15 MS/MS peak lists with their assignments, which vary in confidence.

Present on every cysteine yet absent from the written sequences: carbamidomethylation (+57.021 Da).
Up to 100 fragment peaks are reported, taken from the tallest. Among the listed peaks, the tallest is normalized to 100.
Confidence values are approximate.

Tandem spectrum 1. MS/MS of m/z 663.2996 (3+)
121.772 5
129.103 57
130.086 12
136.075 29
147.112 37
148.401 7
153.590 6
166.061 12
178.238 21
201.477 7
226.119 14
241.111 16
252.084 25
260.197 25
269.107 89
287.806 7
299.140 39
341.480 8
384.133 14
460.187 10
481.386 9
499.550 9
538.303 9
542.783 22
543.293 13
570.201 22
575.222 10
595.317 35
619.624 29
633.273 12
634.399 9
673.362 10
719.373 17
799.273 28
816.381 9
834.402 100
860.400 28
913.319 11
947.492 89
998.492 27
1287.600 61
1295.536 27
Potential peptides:
1. MHDADNN(deam)NKLDGCELIK (0.85)
2. MHDADN(deam)NNKLDGCELIK (0.10)
Modifications: deamidation on N7; Matched intensity: 68%
Ions assigned, taking the likeliest candidate:
- y(1)-H2O, 129.103
- y(1)-NH3, 130.086
- y(1), 147.112
- a(2), 241.111
- y(2), 260.197
- b(2), 269.107
- b(3), 384.133
- internal GCEL, 460.187
- y(9)^2, 538.303
- b(5), 570.201
- y(10)^2, 595.317
- y(16)^3, 619.624
- y(6), 719.373
- b(7), 799.273
- y(7)-H2O, 816.381
- y(7), 834.402
- y(15)^2, 860.400
- b(8), 913.319
- y(8), 947.492
- y(11)-NH3, 1287.600

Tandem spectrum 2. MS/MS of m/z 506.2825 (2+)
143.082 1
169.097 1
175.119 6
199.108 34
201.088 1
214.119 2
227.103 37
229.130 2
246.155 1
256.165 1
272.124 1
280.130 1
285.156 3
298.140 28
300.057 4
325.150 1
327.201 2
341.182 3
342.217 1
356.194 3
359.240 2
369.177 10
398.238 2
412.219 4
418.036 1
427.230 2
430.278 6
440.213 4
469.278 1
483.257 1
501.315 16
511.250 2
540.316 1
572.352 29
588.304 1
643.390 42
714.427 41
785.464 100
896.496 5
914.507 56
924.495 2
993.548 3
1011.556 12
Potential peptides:
1. PEAAAAAALAR (0.99)
Modifications: none; Matched intensity: 95%
Ions assigned:
- internal AA, 143.082
- y(1), 175.119
- a(2), 199.108
- internal EA, 201.088
- internal AAA, 214.119
- b(2), 227.103
- y(2)-NH3, 229.130
- y(2), 246.155
- internal AAL, 256.165
- internal EAA, 272.124
- b(3)-H2O, 280.130
- internal AAAA, 285.156
- b(3), 298.140
- internal AAAL, 327.201
- a(4), 341.182
- y(3)-NH3, 342.217
- y(3), 359.240
- b(4), 369.177
- a(5), 412.219
- y(4), 430.278
- b(5), 440.213
- a(6), 483.257
- y(5), 501.315
- b(6), 511.250
- y(6), 572.352
- y(7), 643.390
- y(8), 714.427
- y(9), 785.464
- y(10)-H2O, 896.496
- y(10), 914.507
- parent, 1011.556

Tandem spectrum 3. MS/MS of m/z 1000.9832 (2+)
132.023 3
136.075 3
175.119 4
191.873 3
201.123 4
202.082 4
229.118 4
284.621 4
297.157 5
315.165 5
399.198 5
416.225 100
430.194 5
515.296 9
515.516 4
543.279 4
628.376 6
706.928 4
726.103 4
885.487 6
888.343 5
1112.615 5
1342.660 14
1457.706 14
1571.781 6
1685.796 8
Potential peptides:
1. NSLDLDDDNIEQLVPGSR with an M+1 precursor (0.99)
Modifications: none; Matched intensity: 87%
Ions assigned:
- y(1), 175.119
- internal SL, 201.123
- b(2), 202.082
- internal LD, 229.118
- b(3)-H2O, 297.157
- b(3), 315.165
- y(4)-NH3, 399.198
- y(4), 416.225
- b(4), 430.194
- y(5), 515.296
- b(5), 543.279
- y(6), 628.376
- y(8), 885.487
- b(8), 888.343
- y(10), 1112.615
- y(12), 1342.660
- y(13), 1457.706
- y(15), 1685.796

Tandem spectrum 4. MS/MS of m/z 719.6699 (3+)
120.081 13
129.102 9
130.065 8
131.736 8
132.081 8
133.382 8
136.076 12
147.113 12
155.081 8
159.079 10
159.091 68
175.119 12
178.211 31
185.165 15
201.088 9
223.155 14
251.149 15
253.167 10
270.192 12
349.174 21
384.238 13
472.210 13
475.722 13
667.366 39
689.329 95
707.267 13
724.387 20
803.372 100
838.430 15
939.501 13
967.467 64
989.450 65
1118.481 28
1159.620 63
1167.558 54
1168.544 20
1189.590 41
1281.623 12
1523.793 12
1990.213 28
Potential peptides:
1. LRNPWGNEAEWNGPWSDK with an M+1 precursor (0.99)
Modifications: none; Matched intensity: 64%
Ions assigned:
- y(1)-H2O, 129.102
- y(1), 147.113
- internal GP, 155.081
- imm W, 159.091
- internal EA, 201.088
- b(2)-NH3, 253.167
- b(2), 270.192
- y(3), 349.174
- b(3), 384.238
- b(8)-NH3^2, 475.722
- b(5), 667.366
- y(6), 689.329
- b(6), 724.387
- y(7), 803.372
- b(7), 838.430
- b(8), 967.467
- y(8), 989.450
- y(9), 1118.481
- b(10), 1167.558

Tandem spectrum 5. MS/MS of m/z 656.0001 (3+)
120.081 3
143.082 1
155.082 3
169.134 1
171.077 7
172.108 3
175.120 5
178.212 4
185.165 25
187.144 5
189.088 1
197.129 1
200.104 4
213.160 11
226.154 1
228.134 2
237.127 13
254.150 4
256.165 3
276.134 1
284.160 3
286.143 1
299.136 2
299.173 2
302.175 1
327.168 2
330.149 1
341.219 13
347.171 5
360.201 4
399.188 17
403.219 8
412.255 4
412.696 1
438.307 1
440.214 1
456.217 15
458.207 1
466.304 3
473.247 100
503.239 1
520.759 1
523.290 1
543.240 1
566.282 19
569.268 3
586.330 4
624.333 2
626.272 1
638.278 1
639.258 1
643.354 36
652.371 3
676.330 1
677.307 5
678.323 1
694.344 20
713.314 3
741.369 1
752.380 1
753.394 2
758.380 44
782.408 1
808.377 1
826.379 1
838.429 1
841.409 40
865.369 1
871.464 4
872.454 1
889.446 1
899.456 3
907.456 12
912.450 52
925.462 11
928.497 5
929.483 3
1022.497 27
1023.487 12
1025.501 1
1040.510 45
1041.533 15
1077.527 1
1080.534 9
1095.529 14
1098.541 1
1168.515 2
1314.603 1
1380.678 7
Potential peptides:
1. VIGPVGEEGSP(ox)GLDGIP(ox)GQR (0.75)
Ions assigned:
- internal P(ox)G-CO, 143.082
- internal GP, 155.082
- internal PV-CO, 169.134
- internal P(ox)G, 171.077
- y(1), 175.120
- a(2), 185.165
- internal PV, 197.129
- b(2), 213.160
- y(4)^2, 237.127
- internal GPV, 254.150
- internal P(ox)GL, 284.160
- internal P(ox)GQ, 299.136
- y(3), 360.201
- internal P(ox)GLD, 399.188
- a(5), 438.307
- y(4)-NH3, 456.217
- b(5), 466.304
- y(4), 473.247
- y(5), 586.330
- y(6), 643.354
- b(7), 652.371
- y(7), 758.380
- b(9), 838.429
- y(8), 871.464
- b(10)-H2O, 907.456
- b(10), 925.462
- y(9), 928.497
- y(10), 1041.533
- b(12)-H2O, 1077.527
- b(12), 1095.529
- b(15), 1380.678

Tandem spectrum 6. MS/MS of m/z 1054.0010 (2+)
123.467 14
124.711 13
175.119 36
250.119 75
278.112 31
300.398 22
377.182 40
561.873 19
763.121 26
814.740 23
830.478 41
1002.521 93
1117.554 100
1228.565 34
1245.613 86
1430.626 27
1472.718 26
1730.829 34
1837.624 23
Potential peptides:
1. NYVEENIQN(deam)GDISNLLDR (0.90)
Modifications: deamidation on N9; Matched intensity: 78%
Ions assigned:
- y(1), 175.119
- a(2), 250.119
- b(2), 278.112
- b(3), 377.182
- y(7), 830.478
- y(9), 1002.521
- y(10), 1117.554
- y(11)-NH3, 1228.565
- y(11), 1245.613
- y(13), 1472.718
- y(15), 1730.829

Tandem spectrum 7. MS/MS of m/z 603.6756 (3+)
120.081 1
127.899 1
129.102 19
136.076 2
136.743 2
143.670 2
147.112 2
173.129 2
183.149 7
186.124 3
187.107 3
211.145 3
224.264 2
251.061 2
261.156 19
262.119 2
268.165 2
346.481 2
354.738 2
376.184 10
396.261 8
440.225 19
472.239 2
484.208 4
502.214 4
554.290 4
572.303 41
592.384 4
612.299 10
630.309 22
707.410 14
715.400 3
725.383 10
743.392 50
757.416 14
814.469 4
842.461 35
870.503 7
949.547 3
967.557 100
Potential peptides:
1. KLDDGTIVPLGKPVN(deam)NK (0.95)
Modifications: deamidation on N15; Matched intensity: 84%
Ions assigned:
- y(1)-H2O, 129.102
- y(1), 147.112
- internal PL-CO, 183.149
- internal GK, 186.124
- internal PL, 211.145
- y(2), 261.156
- internal PLG, 268.165
- y(3), 376.184
- internal PLGK, 396.261
- b(4), 472.239
- y(5), 572.303
- internal PLGKPV, 592.384
- b(6)-H2O, 612.299
- b(6), 630.309
- a(7), 715.400
- b(7)-H2O, 725.383
- b(7), 743.392
- y(7), 757.416
- a(8), 814.469
- b(8), 842.461
- y(8), 870.503
- y(9), 967.557

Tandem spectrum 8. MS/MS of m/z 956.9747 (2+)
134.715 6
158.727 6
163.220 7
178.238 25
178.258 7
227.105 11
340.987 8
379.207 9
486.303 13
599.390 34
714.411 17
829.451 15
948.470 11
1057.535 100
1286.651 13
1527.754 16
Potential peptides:
1. SVQANGADLPMN(deam)DIPTLR (0.90)
Modifications: deamidation on N12; Matched intensity: 69%
Ions assigned:
- y(4), 486.303
- y(5), 599.390
- y(6), 714.411
- y(7), 829.451
- parent-NH3^2, 948.470
- y(9), 1057.535
- y(14), 1527.754

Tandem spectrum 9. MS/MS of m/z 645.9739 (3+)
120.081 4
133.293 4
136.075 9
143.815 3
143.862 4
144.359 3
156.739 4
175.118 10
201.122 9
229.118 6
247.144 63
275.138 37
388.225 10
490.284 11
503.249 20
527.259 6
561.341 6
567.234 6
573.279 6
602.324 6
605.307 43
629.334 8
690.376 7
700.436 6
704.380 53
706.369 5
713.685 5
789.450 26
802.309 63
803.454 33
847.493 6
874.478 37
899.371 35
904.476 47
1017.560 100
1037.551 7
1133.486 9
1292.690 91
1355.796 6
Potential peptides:
1. RPASN(deam)CDPYAVVDALMR (0.95)
Modifications: deamidation on N5; Matched intensity: 39%
Ions assigned:
- imm Y, 136.075
- y(1), 175.118
- y(4), 490.284
- b(5), 527.259
- b(10)^2, 567.234
- y(5), 605.307
- y(6), 704.380
- b(7), 802.309
- y(7), 803.454
- y(8), 874.478
- b(8), 899.371
- y(9), 1037.551
- b(10), 1133.486

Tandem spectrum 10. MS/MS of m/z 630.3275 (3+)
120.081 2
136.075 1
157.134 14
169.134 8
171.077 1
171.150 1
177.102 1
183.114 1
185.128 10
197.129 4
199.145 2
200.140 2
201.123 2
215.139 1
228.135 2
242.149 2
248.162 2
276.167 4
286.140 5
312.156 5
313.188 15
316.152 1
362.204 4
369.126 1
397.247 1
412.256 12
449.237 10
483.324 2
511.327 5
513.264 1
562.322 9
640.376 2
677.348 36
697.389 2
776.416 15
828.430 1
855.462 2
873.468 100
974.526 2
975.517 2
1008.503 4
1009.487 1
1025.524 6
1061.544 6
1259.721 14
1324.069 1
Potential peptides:
1. ALQVVEGMSTPVDLSNTK (0.99)
Modifications: none; Matched intensity: 85%
Ions assigned:
- a(2), 157.134
- internal PV-CO, 169.134
- internal VV-CO, 171.150
- internal LS-H2O, 183.114
- b(2), 185.128
- internal PV, 197.129
- internal VV, 199.145
- internal QV-CO, 200.140
- internal LS, 201.123
- internal QV, 228.135
- internal LQ, 242.149
- y(2), 248.162
- internal VEG, 286.140
- internal PVD, 312.156
- b(3), 313.188
- internal DLS, 316.152
- y(3), 362.204
- b(4), 412.256
- y(4), 449.237
- b(5), 511.327
- y(5), 562.322
- y(6), 677.348
- b(7), 697.389
- y(7), 776.416
- b(8), 828.430
- y(8)-H2O, 855.462
- y(8), 873.468
- y(9), 974.526
- y(10), 1061.544

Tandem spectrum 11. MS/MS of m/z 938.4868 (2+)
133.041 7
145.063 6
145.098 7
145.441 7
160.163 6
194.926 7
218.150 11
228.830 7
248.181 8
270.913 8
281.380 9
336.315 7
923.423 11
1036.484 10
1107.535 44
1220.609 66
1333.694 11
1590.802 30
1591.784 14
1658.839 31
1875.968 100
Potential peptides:
1. TAIADAIIALVEENPDAK plus a sodium ion in place of a proton (+21.982 Da), site not determined (0.40)
Ions assigned:
- a(2), 145.098
- y(2), 218.150
- y(8), 923.423
- y(9), 1036.484
- y(10), 1107.535
- y(11), 1220.609
- y(12), 1333.694
- y(15), 1590.802
- b(16), 1658.839
- parent, 1875.968

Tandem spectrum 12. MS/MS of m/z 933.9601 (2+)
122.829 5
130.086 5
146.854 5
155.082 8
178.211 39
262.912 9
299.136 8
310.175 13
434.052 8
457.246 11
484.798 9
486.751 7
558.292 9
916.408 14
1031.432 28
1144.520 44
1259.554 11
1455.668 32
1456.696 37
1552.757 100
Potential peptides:
1. LSGGPPTLIN(deam)QDDTFYK (0.90)
Modifications: deamidation on N10; Matched intensity: 60%
Ions assigned:
- y(1)-NH3, 130.086
- internal GP, 155.082
- internal SGGP, 299.136
- y(2), 310.175
- y(3), 457.246
- y(4), 558.292
- y(7), 916.408
- y(8), 1031.432
- y(9), 1144.520
- y(13), 1552.757

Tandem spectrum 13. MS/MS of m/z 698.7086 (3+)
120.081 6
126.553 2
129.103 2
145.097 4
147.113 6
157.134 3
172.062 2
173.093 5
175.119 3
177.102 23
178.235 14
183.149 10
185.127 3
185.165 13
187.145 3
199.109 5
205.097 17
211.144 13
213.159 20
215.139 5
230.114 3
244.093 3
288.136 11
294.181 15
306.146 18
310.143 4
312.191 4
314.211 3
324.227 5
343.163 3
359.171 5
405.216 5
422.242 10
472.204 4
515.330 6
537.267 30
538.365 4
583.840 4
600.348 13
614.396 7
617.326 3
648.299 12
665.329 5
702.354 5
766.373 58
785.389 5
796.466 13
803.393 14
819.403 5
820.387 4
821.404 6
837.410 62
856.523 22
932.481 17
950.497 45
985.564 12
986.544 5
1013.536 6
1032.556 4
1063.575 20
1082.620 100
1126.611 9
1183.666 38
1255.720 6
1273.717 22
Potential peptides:
1. GFTAETLTPLILATQN(deam)QFK (0.98)
Modifications: deamidation on N16; Matched intensity: 62%
Ions assigned:
- imm F, 120.081
- y(1)-H2O, 129.103
- internal TA-CO, 145.097
- y(1), 147.113
- internal LA-CO, 157.134
- internal TA, 173.093
- a(2), 177.102
- internal PL-CO, 183.149
- internal LA, 185.127
- internal TL-CO, 187.145
- internal TP, 199.109
- b(2), 205.097
- internal PL, 211.144
- internal TL, 215.139
- internal TQ, 230.114
- internal QN(deam), 244.093
- b(3)-H2O, 288.136
- y(2), 294.181
- b(3), 306.146
- internal LTP, 312.191
- internal PLI, 324.227
- b(4)-H2O, 359.171
- y(3)-NH3, 405.216
- y(3), 422.242
- y(4), 537.267
- y(5)-NH3, 648.299
- y(5), 665.329
- y(6), 766.373
- b(8)-H2O, 803.393
- y(7)-H2O, 819.403
- y(7)-NH3, 820.387
- b(8), 821.404
- y(7), 837.410
- y(8)-H2O, 932.481
- y(8), 950.497
- b(10)-H2O, 1013.536
- y(9), 1063.575
- b(11)-H2O, 1126.611
- y(11), 1273.717

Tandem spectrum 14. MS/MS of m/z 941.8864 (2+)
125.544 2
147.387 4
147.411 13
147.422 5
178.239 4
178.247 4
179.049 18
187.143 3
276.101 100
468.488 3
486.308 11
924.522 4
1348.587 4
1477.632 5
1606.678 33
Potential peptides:
1. ITTSCYELHNEEEPC with an M+1 precursor (0.90)
Modifications: only the fixed ones; Matched intensity: 76%
Ions assigned:
- y(1), 179.049
- a(2), 187.143
- y(2), 276.101
- b(11), 1348.587
- b(12), 1477.632
- b(13), 1606.678

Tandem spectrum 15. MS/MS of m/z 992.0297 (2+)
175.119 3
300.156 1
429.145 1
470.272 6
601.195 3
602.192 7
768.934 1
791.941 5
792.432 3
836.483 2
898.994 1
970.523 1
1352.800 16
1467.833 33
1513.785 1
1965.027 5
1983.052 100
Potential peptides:
1. GELTN(deam)DVSSLLQVRPPTR (0.90)
Modifications: deamidation on N5; Matched intensity: 86%
Ions assigned:
- y(1), 175.119
- b(3), 300.156
- y(4), 470.272
- y(16)^2, 898.994
- y(12), 1352.800
- y(13), 1467.833
- b(14), 1513.785
- parent, 1983.052

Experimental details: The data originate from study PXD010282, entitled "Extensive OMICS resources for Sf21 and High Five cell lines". Species in the dataset: Spodoptera frugiperda and Trichoplusia ni. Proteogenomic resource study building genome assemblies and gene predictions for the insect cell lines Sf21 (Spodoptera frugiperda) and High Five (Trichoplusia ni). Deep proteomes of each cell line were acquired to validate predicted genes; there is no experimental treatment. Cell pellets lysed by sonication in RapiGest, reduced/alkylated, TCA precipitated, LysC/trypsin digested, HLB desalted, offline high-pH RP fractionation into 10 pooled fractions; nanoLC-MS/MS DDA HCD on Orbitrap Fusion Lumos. The peptides result from digestion with trypsin. Where isotope peaks gave a fragment's charge, it was converted to its singly charged m/z.